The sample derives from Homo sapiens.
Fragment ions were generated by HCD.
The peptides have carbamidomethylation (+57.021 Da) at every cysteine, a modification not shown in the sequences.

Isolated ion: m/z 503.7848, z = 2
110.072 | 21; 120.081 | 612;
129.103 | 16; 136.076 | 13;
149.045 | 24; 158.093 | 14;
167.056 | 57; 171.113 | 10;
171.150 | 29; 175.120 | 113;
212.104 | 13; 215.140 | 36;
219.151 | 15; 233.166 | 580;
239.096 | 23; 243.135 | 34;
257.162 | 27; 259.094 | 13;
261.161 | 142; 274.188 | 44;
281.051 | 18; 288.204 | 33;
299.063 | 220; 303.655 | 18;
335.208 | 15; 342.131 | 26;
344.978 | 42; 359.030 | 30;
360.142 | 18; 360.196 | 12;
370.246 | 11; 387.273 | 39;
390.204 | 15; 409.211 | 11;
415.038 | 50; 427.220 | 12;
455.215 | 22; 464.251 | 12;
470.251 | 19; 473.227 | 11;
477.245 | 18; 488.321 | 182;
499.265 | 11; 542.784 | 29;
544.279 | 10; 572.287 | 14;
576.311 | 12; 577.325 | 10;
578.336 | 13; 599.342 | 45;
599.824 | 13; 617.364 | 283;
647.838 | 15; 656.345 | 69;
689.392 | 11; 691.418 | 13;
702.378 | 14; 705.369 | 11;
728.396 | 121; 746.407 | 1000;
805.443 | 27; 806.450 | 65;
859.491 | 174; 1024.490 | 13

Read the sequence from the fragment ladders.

Precursor neutral mass is 1005.555 Da (m/z 503.7848, charge state 2+).

Beginning at water plus a proton (19.018), read the y ions from the C-terminus:
y1 175.120: +156.102 = R
y2 274.188: +99.068 = V
y3 387.273: +113.085 = L/I
y4 488.321: +101.048 = T
y5 617.364: +129.043 = E
y6 746.407: +129.043 = E
y7 859.491: +113.084 = L/I
The last y ion falls 147.07 short of MH+, which corresponds to F

b series, N-terminal residue first, counted from a proton (1.007):
b2 261.161: +260.154 = a gap that could be F + L/I
b3 390.204: +129.043 = E

This spectrum was matched to FLEETLVR, which has a computed mass of 1005.549 Da. The ladders do not distinguish L from I.

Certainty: 99%
Fragment ions: 746.407 y6, 120.081 immonium F, 233.166 a2, 617.364 y5, 488.321 y4, 859.491 y7, 261.161 b2, 728.396 y6-18, 175.120 y1, 274.188 y2, 387.273 y3, 215.140 int. TL, 243.135 int. LE, 257.162 y2-17, 342.131 int. EET-18, 360.142 int. EET, 390.204 b3, 158.093 y1-17, 259.094 int. EE, 473.227 int. LEET, 370.246 y3-17